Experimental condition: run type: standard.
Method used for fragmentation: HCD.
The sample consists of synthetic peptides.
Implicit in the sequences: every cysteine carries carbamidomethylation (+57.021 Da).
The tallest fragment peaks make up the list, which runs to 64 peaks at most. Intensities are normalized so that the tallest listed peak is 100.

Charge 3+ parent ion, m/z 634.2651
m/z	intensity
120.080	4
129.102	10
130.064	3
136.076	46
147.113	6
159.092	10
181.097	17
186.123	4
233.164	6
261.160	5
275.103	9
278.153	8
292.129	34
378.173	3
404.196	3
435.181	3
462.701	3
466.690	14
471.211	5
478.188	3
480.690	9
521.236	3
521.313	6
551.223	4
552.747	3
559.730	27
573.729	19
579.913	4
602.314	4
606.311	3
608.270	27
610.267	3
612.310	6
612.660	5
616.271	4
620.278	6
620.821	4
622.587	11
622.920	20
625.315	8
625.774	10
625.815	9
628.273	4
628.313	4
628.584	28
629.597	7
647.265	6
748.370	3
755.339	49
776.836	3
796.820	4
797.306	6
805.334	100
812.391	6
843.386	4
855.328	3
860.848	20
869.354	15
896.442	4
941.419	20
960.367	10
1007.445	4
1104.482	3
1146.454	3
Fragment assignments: 120.080 = immonium F, 129.102 = y1-H2O, 136.076 = immonium Y, 147.113 = y1, 159.092 = immonium W, 186.123 = internal GK, 275.103 = b2-NH3, 278.153 = y2, 292.129 = b2, 378.173 = y6 2+, 462.701 = y7-NH3 2+, 471.211 = y7 2+, 480.690 = b7 2+, 521.236 = y4, 552.747 = y8 2+, 573.729 = b8 2+, 579.913 = y13 3+, 608.270 = y5, 628.584 = precursor-NH3 3+, 647.265 = b9 2+, 755.339 = y6, 796.820 = y12-NH3 2+, 797.306 = b6, 805.334 = y12 2+, 860.848 = y13-NH3 2+, 869.354 = y13 2+, 941.419 = y7, 960.367 = b7, 1104.482 = y8, 1146.454 = b8
Leading candidate: YQGKCCYWFSNEMK
Match probability: 99%
Mods: only the fixed ones; Precursor mass error: -0.4 ppm; Matched intensity: 68%; Bond coverage: 9 of 13; Neutral mass: 1899.773 Da